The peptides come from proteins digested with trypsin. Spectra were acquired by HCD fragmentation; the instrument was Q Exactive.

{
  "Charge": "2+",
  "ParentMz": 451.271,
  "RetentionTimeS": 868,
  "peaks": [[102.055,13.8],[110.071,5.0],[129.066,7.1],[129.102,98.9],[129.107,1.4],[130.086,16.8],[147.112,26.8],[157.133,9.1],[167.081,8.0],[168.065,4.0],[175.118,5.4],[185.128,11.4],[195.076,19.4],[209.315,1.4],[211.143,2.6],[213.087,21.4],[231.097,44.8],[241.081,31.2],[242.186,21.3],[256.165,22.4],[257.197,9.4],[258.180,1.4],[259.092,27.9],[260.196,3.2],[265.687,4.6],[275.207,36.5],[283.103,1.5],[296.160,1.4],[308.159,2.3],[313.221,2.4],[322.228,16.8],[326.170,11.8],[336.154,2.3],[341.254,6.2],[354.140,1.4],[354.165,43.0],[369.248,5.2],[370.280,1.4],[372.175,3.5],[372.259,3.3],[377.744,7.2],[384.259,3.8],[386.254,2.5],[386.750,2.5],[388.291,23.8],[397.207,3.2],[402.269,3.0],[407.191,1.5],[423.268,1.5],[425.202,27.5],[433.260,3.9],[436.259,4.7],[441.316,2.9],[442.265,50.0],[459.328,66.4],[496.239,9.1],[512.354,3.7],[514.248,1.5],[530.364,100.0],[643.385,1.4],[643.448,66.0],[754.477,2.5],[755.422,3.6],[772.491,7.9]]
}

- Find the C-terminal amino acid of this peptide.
  It is lysine (K).

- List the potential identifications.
  EQ[Deamidated]LAALKK
Match probability: 0.99

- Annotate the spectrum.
  y1 (147.112), y2 (275.207), y3 (388.291), y4 (459.328), y5 (530.364), y5(2+) (265.687), y6 (643.448), y6(2+) (322.228), y7 (772.491), y7(2+) (386.750), b2 (259.092), b3 (372.175), b5 (514.248), b7 (755.422), y1-H2O (129.102), y1-NH3 (130.086), y2-H2O (257.197), y2-NH3 (258.180), y3-H2O (370.280), y4-H2O (441.316), b2-H2O (241.081), b3-H2O (354.165), b4-H2O (425.202), b5-H2O (496.239), a1 (102.055), a2 (231.097), parent-H2O(2+) (442.265), LA-CO internal (157.133), LA internal (185.128), LK internal (242.186), LAA internal (256.165), ALK internal (313.221), LAAL internal (369.248), AALK internal (384.259)

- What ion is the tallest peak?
  The peak at m/z 530.364 is y5: the last 5 residues (AALKK), charge 1+.